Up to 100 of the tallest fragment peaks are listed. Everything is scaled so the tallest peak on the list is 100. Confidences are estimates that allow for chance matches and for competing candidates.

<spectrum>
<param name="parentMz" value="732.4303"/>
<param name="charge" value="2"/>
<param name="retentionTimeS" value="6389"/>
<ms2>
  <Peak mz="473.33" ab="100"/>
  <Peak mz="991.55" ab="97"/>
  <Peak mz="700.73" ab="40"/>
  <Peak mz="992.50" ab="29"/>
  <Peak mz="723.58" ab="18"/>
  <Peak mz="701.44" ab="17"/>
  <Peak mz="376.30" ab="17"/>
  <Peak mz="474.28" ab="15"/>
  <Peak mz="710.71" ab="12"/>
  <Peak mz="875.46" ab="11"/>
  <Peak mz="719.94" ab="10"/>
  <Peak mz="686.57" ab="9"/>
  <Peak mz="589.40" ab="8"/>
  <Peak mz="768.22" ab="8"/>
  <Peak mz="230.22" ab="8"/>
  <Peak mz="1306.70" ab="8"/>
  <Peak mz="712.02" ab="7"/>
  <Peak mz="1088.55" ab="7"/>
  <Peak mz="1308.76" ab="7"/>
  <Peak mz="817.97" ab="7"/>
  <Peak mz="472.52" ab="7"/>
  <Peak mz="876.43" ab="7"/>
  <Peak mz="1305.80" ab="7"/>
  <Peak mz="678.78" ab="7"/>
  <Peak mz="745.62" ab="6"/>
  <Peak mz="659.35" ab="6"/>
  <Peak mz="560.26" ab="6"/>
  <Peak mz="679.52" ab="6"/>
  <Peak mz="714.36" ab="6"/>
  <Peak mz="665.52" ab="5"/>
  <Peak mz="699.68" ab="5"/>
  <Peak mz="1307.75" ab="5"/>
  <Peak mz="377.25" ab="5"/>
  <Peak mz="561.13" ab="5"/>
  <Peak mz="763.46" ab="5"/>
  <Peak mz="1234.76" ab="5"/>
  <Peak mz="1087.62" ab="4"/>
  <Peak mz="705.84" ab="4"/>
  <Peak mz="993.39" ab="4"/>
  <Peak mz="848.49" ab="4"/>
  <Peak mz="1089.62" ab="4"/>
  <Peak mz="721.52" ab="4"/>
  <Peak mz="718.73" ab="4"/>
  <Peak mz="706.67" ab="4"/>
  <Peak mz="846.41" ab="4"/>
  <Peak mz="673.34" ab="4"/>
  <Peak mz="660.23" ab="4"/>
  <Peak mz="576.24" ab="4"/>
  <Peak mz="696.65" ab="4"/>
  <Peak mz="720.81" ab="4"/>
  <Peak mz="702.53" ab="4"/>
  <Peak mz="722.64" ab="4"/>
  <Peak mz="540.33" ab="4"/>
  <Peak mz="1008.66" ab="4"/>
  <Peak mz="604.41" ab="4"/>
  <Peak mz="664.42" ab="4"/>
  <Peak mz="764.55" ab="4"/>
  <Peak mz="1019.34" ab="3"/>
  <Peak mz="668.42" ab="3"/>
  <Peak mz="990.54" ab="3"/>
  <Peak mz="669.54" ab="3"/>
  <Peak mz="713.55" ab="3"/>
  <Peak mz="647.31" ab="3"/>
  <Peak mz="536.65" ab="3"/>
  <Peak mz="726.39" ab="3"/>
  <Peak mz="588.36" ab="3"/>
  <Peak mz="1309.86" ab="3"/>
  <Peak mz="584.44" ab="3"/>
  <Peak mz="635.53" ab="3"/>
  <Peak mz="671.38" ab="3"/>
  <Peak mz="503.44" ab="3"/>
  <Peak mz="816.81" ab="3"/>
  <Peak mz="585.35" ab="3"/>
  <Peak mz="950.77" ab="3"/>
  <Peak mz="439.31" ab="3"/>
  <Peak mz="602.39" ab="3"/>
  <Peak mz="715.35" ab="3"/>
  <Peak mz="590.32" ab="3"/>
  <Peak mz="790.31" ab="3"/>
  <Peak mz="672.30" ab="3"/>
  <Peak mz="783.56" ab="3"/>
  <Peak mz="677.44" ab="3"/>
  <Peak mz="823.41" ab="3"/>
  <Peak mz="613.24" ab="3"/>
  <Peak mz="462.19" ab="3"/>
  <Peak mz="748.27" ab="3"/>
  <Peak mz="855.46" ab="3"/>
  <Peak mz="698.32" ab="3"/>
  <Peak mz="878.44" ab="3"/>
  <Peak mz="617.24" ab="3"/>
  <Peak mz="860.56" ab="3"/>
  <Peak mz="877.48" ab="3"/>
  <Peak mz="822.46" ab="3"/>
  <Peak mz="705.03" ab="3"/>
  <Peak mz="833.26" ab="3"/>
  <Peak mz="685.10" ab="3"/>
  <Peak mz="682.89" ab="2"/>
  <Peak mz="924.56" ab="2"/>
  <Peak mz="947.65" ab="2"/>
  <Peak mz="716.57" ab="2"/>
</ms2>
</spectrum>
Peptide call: (+229.16)-TMTTVLDPK(+229.16) (probable, 95%)
Chemical formula: C59[13C]8H116N12[15N]2O19S; Monoisotopic mass: 1462.8471 Da; Share of listed intensity explained: 45%; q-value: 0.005; Organism: Homo sapiens; Measured neutral mass: 1462.846 Da; Order taken from the database: T1-M2
Fragment matches: {"376.30": "y1", "377.25": "y1 isotope", "462.19": "b2", "473.33": "y2", "474.28": "y2 isotope", "588.36": "y3", "664.42": "b4", "701.44": "y4", "702.53": "y4 isotope", "723.58": "precursor-H2O^2", "763.46": "b5", "991.55": "b7", "992.50": "b7 isotope", "1088.55": "b8", "1089.62": "b8 isotope"}

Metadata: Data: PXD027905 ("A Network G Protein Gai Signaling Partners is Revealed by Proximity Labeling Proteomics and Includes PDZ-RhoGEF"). Sample from Homo sapiens. The protease used was trypsin. Fragmentation: CID; instrument: Orbitrap Fusion. Fragment tolerance: 0.5 m/z.